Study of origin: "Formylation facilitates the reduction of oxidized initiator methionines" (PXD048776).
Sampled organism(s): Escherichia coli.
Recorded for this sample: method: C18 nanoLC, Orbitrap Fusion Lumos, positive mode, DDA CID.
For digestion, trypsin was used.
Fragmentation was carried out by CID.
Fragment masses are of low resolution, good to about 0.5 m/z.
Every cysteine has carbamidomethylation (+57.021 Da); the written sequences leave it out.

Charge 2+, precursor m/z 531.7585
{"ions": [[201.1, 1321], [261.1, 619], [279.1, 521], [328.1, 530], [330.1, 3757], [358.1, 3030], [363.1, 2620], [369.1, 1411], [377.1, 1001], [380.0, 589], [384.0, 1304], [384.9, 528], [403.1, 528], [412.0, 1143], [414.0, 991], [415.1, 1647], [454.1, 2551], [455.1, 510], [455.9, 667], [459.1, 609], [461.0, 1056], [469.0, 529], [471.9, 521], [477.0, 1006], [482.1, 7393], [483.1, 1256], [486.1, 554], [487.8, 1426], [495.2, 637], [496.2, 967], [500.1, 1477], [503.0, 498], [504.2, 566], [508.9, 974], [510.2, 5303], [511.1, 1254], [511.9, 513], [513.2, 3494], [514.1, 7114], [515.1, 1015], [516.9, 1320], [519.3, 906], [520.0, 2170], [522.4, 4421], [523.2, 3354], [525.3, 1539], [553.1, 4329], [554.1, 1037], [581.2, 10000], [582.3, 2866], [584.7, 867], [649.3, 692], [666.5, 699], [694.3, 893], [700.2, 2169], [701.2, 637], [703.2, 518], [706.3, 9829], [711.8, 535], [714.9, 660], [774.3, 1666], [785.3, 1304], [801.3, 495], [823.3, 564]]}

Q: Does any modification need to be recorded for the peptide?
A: Yes, namely cyclisation to pyroglutamate on the N-terminus.

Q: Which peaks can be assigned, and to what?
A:
363.1 → y3 +TDK
510.2 → y4 +F
581.2 → y5 +A
694.3 → y6 +I
823.3 → y7 +E
369.1 → b3 +(pyro)-QQE
482.1 → b4 +I
553.1 → b5 +A
700.2 → b6 +F
801.3 → b7 +T
454.1 → a4
522.4 → parent-H2O^2
483.1 → b4 iso1
511.1 → y4 iso1
554.1 → b5 iso1
582.3 → y5 iso1
701.2 → b6 iso1

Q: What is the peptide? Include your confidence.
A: (pyro)-QQEIAFTDK (0.99)

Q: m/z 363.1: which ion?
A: m/z: 363.1 | Ion: y3 | Description: the last 3 residues (TDK), charge 1+

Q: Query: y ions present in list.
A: y3, y4, y5, y6 and y7.